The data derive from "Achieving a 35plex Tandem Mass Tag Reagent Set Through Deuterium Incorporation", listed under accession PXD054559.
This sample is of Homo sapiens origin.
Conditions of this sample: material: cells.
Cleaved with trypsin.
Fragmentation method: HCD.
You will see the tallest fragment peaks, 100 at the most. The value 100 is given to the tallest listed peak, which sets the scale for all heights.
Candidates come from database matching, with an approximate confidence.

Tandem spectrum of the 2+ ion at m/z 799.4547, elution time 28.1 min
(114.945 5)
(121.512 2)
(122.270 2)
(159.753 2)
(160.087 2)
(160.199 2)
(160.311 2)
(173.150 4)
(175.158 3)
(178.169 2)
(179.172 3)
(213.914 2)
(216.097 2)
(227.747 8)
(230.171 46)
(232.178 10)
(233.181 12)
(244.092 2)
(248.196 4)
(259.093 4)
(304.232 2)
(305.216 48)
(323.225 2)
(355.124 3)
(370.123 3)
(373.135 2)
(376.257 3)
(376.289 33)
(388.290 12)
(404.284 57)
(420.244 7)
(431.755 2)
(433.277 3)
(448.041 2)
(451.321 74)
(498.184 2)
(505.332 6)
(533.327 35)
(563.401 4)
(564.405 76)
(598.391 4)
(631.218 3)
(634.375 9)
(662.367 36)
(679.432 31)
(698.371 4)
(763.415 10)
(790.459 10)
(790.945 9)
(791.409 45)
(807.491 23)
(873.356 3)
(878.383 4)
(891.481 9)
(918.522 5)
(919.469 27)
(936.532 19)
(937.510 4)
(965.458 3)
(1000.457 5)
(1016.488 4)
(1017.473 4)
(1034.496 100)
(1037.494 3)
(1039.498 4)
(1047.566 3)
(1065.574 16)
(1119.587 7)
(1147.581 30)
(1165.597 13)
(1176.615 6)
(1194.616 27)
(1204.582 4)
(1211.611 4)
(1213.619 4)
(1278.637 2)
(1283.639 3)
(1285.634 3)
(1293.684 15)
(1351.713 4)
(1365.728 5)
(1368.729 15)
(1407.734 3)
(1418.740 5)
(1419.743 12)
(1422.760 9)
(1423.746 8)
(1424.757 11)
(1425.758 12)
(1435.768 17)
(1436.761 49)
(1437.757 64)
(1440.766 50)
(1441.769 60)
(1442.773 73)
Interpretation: [TMTpro]-VEEEQDLK[TMTpro]
Estimated probability: 99%
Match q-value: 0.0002
Source protein: Formin-binding protein 4 (FNBP4, Q8N3X1)
Precursor neutral mass: 1596.895 Da
Order not fixed by the main ion series: none
Peak annotations:
m/z 1034.496: b6
m/z 564.405: y2
m/z 451.321: y1
m/z 404.284: b1
m/z 305.216: intact tag
m/z 791.409: b4
m/z 662.367: b3
m/z 533.327: b2
m/z 376.289: a1
m/z 679.432: y3
m/z 1147.581: b7
m/z 919.469: b5
m/z 1194.616: y7
m/z 807.491: y4
m/z 936.532: y5
m/z 1065.574: y6
m/z 763.415: a4
m/z 634.375: a3
m/z 790.945: p-NH3++
m/z 1119.587: a7
m/z 505.332: a2
m/z 1176.615: y7-H2O
m/z 918.522: y5-H2O
m/z 1016.488: b6-H2O
m/z 259.093: internal EE
m/z 1017.473: b6-NH3
m/z 1047.566: y6-H2O
m/z 355.124: internal EQD-H2O
m/z 373.135: internal EQD
m/z 244.092: internal QD
m/z 216.097: internal QD-CO